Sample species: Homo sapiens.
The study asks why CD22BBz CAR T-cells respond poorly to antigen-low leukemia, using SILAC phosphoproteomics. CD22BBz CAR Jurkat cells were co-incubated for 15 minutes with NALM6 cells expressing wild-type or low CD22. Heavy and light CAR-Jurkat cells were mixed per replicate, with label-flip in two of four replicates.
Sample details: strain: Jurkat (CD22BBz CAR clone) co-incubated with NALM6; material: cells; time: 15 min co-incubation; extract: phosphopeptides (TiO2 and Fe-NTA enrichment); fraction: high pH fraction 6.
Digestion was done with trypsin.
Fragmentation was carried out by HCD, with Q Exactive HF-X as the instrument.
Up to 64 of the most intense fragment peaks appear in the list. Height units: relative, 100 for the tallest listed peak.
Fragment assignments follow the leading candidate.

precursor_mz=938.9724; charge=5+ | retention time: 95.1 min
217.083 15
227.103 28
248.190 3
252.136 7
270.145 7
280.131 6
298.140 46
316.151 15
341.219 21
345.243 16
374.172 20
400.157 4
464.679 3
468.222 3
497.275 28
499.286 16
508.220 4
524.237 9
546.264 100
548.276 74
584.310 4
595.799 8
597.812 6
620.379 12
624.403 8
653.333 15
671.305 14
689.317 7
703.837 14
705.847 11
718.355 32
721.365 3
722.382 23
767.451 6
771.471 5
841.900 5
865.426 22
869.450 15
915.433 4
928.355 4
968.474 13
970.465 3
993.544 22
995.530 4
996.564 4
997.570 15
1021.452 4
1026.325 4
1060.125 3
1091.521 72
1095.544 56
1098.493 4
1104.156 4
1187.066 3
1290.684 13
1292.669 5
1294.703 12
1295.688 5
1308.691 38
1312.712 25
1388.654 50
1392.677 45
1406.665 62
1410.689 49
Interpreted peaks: 248.190 = y2 | 1021.452 = y25 3+ | 468.222 = b4 | 1026.325 = b8 | 400.157 = b7-H3PO4 2+ | 928.355 = b8-H3PO4 | 464.679 = b8-H3PO4 2+
Assignment: HTTQM(+15.99)S(+79.97)DEEEDDDGC(+57.02)DLFADSEK(+4.03)EEEDIEDIEENT(+79.97)R(+6.02)PK(+4.03)
Estimated confidence: long shot
Also possible: HTTQM(+15.99)S(+79.97)DEEEDDDGC(+57.02)DLFADS(+79.97)EK(+4.03)EEEDIEDIEENTR(+6.02)PK(+4.03), long shot
The doubt is over which residue is modified.
Precursor neutral mass: 4689.826 Da